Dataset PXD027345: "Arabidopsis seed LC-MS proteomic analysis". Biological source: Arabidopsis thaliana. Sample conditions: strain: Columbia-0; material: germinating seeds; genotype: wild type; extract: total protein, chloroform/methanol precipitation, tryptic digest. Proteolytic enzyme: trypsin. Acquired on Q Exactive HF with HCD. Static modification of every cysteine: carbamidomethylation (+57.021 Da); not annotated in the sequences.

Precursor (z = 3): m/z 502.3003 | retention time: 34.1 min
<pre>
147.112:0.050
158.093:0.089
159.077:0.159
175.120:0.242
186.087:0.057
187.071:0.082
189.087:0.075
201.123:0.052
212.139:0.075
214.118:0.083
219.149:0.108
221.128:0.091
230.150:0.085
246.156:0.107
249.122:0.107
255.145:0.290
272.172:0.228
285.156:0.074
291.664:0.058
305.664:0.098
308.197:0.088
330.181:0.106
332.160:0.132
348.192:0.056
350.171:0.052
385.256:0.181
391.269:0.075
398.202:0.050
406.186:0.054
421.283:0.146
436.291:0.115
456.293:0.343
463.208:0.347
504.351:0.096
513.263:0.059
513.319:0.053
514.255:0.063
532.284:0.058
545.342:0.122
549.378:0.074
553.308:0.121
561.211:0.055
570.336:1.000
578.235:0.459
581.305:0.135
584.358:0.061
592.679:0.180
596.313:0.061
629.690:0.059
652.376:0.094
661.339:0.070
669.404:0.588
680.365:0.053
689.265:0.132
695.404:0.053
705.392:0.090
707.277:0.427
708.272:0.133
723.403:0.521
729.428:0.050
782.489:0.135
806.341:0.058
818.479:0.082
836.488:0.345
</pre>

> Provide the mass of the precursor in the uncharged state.
The neutral mass is 1503.879 Da, from (m/z − 1.00728) × 3.

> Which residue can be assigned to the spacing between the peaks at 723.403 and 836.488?
The separation is 113.085, consistent with leucine or isoleucine (L/I) at residue mass 113.084.

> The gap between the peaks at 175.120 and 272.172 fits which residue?
The match is proline (P): gap 97.052, residue mass 97.053.

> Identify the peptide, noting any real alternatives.
1. DATKPPLIVNALPR [secure]

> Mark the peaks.
158.093 y1-NH3, 159.077 a2, 175.120 y1, 186.087 int NA, 187.071 b2, 212.139 int TK-H2O, 214.118 int VN, 230.150 int TK, 255.145 y2-NH3, 272.172 y2, 285.156 int VNA, 305.664 b6 2+, 308.197 int PPL, 385.256 y3, 398.202 b4-H2O, 421.283 int PPLI, 436.291 int KPPL, 456.293 y4, 513.263 b5, 545.342 y10 2+, 553.308 y5-NH3, 570.336 y5, 652.376 y6-NH3, 669.404 y6, 695.404 a7, 705.392 b7-H2O, 723.403 b7, 782.489 y7, 818.479 b8-H2O, 836.488 b8

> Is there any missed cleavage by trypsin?
No.

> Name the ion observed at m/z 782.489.
That peak, m/z 782.489, is y7: the last 7 residues (IVNALPR), charge 1+.